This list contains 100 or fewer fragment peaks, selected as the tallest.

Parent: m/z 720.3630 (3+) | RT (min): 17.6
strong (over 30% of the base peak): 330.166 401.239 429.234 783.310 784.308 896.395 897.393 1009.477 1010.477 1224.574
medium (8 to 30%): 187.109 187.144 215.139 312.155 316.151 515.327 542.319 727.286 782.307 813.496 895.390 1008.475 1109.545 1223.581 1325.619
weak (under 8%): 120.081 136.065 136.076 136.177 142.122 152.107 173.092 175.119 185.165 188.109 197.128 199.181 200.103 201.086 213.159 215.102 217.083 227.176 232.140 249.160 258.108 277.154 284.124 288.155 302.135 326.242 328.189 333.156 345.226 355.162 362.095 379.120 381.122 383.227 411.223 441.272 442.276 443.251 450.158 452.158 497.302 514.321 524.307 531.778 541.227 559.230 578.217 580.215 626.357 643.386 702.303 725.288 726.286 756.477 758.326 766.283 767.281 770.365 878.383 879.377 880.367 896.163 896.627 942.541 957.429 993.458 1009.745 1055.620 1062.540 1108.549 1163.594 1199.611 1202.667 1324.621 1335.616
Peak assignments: 813.496 y8, 515.327 y5, 942.541 y9, 173.092 a2, 643.386 y6, 175.119 y1, 201.086 b2, 345.226 y3, 232.140 y2, 1055.620 y10, 302.135 b3, 284.124 b3-H2O, 559.230 b6, 756.477 y7, 1202.667 y11, 355.162 b4-H2O, 957.429 b10, 626.357 y6-NH3, 758.326 b8, 541.227 b6-H2O
Sequence: AETAGEAQQAM[Oxidation]LEGLQGILGR
Estimated probability: 90%
Modified residues: oxidation on M11
Formula: C89H151N27O33S
Calculated monoisotopic mass: 2158.0688 Da
Error: -0.8 ppm
Share of listed intensity explained: 7%
Bond coverage: 14 of 20
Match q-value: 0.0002

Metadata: Proteins were cut into peptides with trypsin. For these spectra the fragmentation method was HCD.